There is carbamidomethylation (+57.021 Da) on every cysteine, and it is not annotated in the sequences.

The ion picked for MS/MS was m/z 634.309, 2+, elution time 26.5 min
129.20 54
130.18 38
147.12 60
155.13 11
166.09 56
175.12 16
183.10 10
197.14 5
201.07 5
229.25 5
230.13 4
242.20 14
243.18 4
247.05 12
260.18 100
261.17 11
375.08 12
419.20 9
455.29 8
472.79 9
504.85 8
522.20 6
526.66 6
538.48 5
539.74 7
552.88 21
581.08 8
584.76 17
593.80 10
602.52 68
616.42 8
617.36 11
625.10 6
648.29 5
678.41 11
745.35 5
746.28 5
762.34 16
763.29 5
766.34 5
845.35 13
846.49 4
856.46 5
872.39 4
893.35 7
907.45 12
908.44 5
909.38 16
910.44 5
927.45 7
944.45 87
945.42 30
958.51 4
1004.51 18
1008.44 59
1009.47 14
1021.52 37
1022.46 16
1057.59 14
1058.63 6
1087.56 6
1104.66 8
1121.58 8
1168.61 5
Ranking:
1. VM(+15.99)NNDRFDLK (99%)
Mods: oxidation on M2
Monoisotopic mass: 1266.6027 Da
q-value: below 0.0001
Source protein: Catalase-peroxidase 2 (katG2, A0QXX7)
Order not fixed by the main ion series: N4-D5
Annotation:
* 129.20 = y1-H2O
* 147.12 = y1
* 242.20 = y2-H2O
* 247.05 = b2
* 260.18 = y2
* 375.08 = y3
* 522.20 = y4
* 584.76 = y9^2+
* 678.41 = y5
* 746.28 = b6
* 893.35 = b7
* 907.45 = y7
* 908.44 = y7 isotope
* 1004.51 = y8-NH3
* 1008.44 = b8
* 1009.47 = b8 isotope
* 1021.52 = y8
* 1022.46 = y8 isotope
* 1121.58 = b9
* 1168.61 = y9

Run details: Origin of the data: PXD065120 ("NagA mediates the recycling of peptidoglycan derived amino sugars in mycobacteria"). Species sampled: Mycolicibacterium smegmatis. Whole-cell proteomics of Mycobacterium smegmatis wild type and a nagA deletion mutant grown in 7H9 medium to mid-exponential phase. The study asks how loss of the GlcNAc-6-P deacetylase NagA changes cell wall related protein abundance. Experimental condition: material: whole cells; medium: Middlebrook 7H9; time: mid-exponential phase (OD600 0.8); genotype: nagA deletion mutant. Protease used: trypsin. Acquisition instrument: Orbitrap Fusion. Expect fragment mass errors of up to 0.5 m/z.